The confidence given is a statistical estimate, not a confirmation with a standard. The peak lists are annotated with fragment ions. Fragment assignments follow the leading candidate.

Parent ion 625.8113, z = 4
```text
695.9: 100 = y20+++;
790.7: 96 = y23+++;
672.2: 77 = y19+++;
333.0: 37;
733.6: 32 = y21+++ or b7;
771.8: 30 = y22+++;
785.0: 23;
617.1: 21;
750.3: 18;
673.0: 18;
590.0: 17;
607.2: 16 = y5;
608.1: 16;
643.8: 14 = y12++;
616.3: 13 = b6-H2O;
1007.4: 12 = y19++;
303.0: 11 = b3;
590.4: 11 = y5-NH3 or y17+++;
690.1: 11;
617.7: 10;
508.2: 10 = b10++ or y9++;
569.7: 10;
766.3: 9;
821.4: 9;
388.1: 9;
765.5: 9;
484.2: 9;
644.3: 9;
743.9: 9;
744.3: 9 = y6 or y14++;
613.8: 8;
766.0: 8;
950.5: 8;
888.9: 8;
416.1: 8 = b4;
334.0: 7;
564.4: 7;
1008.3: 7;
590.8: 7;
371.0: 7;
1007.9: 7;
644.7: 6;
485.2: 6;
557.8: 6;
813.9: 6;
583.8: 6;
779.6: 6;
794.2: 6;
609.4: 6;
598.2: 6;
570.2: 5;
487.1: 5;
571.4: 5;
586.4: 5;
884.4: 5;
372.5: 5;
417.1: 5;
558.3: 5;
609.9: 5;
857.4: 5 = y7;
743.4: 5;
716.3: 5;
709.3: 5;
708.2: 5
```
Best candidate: MGNLAFVGSHSIN[Deamidated]GVSALHTDLMK
Probability correct: 95%
Elemental formula: C108H174N30O34S2
Precursor mass error: -3.6 ppm
Share of listed intensity explained: 50%
Bond coverage: 8 of 23
Measured neutral mass: 2499.216 Da
Order not fixed by the main ion series: F6-I12, N13-A17, L18-H19, T20-K24

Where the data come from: The sample originates from Rhizobium cf. leguminosarum. Conditions of this sample: material: whole cell lysate; treatment: sulfoquinovose. The proteins had been digested by trypsin. Fragmentation by CID; spectra measured on LTQ Orbitrap Elite. The fragment scans are low resolution (about ±0.5 m/z).